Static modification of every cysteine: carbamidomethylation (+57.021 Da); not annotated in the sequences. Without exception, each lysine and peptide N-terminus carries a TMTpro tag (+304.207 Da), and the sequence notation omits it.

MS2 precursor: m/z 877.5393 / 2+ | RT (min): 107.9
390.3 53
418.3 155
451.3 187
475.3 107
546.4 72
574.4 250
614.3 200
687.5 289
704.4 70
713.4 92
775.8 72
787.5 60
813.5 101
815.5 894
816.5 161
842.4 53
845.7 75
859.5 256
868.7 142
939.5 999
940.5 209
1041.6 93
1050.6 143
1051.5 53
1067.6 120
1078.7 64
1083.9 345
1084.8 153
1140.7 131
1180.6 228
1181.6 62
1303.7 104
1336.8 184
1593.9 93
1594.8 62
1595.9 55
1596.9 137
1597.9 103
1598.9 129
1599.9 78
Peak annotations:
939.5 y5
815.5 b5
687.5 b4
574.4 b3
1180.6 y7
940.5 y5 M+1
614.3 y2
451.3 y1
1336.8 y9
816.5 b5 M+1
418.3 b1
1050.6 y6-NH3
868.7 parent-H2O 2+
1140.7 b8
1067.6 y6
475.3 b2
1303.7 b9
1041.6 b7
713.4 y3
546.4 a3
1181.6 y7 M+1
787.5 a5
842.4 y4
390.3 a1
1051.5 y6-NH3 M+1
Candidate peptides: {"LGVLQPEVYK": "99%"}
Mods: only the fixed ones; Species: Homo sapiens

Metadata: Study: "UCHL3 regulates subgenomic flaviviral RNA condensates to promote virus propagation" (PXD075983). The sample was taken from Homo sapiens. The study asks which host proteins associate with Zika virus subgenomic flaviviral RNA (sfRNA) during infection. HEK293 cells expressing a BoxB-tagged sfRNA or a control RNA motif together with the BASU biotin ligase were infected with Zika virus or mock-infected, and biotinylated proteins were captured on streptavidin and quantified by isobaric-labelled LC-MS/MS. Sample conditions: strain: HEK293; material: streptavidin pulldown of cell lysate; extract: biotinylated proteins (BASU proximity labelling, streptavidin enrichment); mixed conditions: ZIKV sfRNA-BoxB or control RNA motif, Zika virus or mock infection. The digesting enzyme was trypsin. The measurements used Q Exactive HF as the mass spectrometer and CID for fragmentation. Fragment m/z values are accurate only to about 0.5.